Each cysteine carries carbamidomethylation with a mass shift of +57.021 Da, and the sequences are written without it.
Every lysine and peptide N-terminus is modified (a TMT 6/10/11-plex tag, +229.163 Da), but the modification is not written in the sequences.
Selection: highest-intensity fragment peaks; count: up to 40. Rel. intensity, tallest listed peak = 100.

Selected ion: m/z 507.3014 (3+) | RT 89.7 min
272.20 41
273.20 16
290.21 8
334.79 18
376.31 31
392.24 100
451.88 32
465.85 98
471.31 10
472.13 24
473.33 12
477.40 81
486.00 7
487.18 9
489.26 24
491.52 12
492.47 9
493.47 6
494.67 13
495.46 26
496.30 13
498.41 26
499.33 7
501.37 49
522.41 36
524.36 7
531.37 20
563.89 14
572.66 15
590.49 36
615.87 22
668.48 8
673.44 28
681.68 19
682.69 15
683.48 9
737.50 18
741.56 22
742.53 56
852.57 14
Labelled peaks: 334.79 -> b(4) 2+; 376.31 -> y(1); 392.24 -> b(5) 2+; 465.85 -> b(6) 2+; 477.40 -> y(2); 495.46 -> y(6) 2+; 501.37 -> prec-H2O 3+; 522.41 -> b(7) 2+; 531.37 -> b(3); 563.89 -> b(8)-H2O 2+; 590.49 -> y(3); 668.48 -> b(4); 737.50 -> y(4); 852.57 -> y(5)
Top hit: TSIHDFLTK
Probability correct: 99%
Modified residues: only the fixed ones; Molecular formula: C64[13C]8H116N14[15N]2O19; Theoretical neutral mass: 1518.8812 Da; Mass error: +0.8 ppm; Explained intensity: 54%; Cleavages seen: 6 of 8; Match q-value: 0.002; Protein match: Girdin (CCDC88A, Q3V6T2); Residues: 1819-1827; Precursor neutral mass: 1518.882 Da

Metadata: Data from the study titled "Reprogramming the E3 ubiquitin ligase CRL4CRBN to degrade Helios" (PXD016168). organism=Homo sapiens. The sample: run type: fraction series; strain: Jurkat; material: cells; health: T-cell acute lymphoblastic leukemia cell line; time: 4 hours; tmt channels: vehicle (DMSO) x3, ALV1 1 µM, ALV2 1 µM; fraction: 22. Enzymatic digestion was performed using trypsin. Acquisition details: instrument Orbitrap Fusion Lumos, fragmentation CID. The fragment scans are low resolution (about ±0.5 m/z).